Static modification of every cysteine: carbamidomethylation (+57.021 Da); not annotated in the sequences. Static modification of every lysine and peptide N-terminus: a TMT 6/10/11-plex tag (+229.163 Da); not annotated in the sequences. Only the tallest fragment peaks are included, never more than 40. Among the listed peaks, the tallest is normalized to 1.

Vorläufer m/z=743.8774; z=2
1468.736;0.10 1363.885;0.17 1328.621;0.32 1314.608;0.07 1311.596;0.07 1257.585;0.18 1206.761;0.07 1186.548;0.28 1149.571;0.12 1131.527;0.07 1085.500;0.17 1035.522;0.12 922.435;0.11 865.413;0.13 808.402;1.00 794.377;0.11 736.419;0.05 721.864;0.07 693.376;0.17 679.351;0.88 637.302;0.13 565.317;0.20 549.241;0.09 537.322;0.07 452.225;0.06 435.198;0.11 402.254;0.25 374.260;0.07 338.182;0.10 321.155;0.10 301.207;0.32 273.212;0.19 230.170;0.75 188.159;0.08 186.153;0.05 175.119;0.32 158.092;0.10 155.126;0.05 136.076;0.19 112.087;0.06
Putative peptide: ATYQDINNYR, 99%
Molecular formula: C62[13C]4H100N17[15N]O21
Mass error: -0.8 ppm
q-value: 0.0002
Order not shown by the fragments: I6-N7
Fragment ions:
mz,ion
112.087,imm(R-NH3)
136.076,imm(Y)
158.092,y1-NH3
175.119,y1
230.170,whole tag
273.212,a1
301.207,b1
321.155,y2-NH3
338.182,y2
374.260,a2
402.254,b2
435.198,y3-NH3
452.225,y3
537.322,a3
549.241,y4-NH3
565.317,b3
679.351,y5
693.376,b4
794.377,y6
808.402,b5
922.435,y7
1035.522,b7
1085.500,y8
1149.571,b8
1186.548,y9

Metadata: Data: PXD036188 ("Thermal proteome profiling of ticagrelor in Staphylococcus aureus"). Taxon: Staphylococcus aureus. Two-dimensional thermal proteome profiling (temperature and ticagrelor concentration) was used to find proteins whose stability or abundance changes when Staphylococcus aureus lysate or live cells are exposed to the antiplatelet drug ticagrelor. This was part of a study of drug combinations in Gram-positive bacteria, where ticagrelor synergised with cationic antibiotics. The sample: tmt mix: ticagrelor doses and temperatures (2D thermal proteome profiling). Protease for the digest: trypsin. Instrument used: Q Exactive.